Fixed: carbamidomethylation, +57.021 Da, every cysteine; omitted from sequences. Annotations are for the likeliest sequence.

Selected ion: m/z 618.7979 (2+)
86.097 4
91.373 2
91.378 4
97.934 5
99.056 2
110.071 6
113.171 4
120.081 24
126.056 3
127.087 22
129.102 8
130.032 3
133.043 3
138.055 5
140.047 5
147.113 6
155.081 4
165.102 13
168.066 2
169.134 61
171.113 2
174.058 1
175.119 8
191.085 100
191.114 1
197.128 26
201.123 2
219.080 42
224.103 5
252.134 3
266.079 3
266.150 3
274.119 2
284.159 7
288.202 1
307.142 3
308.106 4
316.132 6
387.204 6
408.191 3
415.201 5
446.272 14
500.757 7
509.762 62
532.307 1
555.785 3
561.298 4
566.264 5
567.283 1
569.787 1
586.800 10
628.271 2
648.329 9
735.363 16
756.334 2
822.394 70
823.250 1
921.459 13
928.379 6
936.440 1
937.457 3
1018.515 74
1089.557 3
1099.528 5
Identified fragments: y1+ +R at 175.12 | y2+ +L at 288.20 | y4+ +SA at 446.27 | y5+ +D at 561.30 | y6+ +S at 648.33 | y7+ +S at 735.36 | y8+ +S at 822.39 | y9+ +V at 921.46 | y10+ +P at 1018.52 | y10++ at 509.76 | y11+ +A at 1089.56 | b2+ +M[+15.9949]A at 219.08 | b3+ +P at 316.13 | b4+ +V at 415.20 | y10-H2O++ at 500.76 | b2-CH4SO+ at 155.08 | b3-CH4SO+ at 252.13 | a2+ at 191.09 | a4+ at 387.20 | precursor-CH4SO++ at 586.80 | internal PV-CO at 169.13 | internal PV at 197.13 | internal PVS-H2O at 266.15 | internal PVS at 284.16 | imm L/I at 86.10
Potential peptides: {"M[+15.9949]APVSSSDSALR": 0.99}
Modified residues: oxidation on M1; Theoretical neutral mass: 1235.5816 Da; Error: -0.3 ppm; Bonds covered: 10 of 11; Source protein: Uncharacterized protein (NEMVEDRAFT_v1g247512, A7SUN8); Location: 374-385; Taxon: Nematostella vectensis; Residues whose order the peaks leave open: S9-A10

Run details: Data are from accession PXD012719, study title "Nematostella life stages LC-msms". Derived from Nematostella vectensis. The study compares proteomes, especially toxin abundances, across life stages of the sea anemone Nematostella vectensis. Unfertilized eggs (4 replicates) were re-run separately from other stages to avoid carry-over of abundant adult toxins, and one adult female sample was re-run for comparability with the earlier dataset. Digestion protease: trypsin. Data were collected with HCD fragmentation on Q Exactive.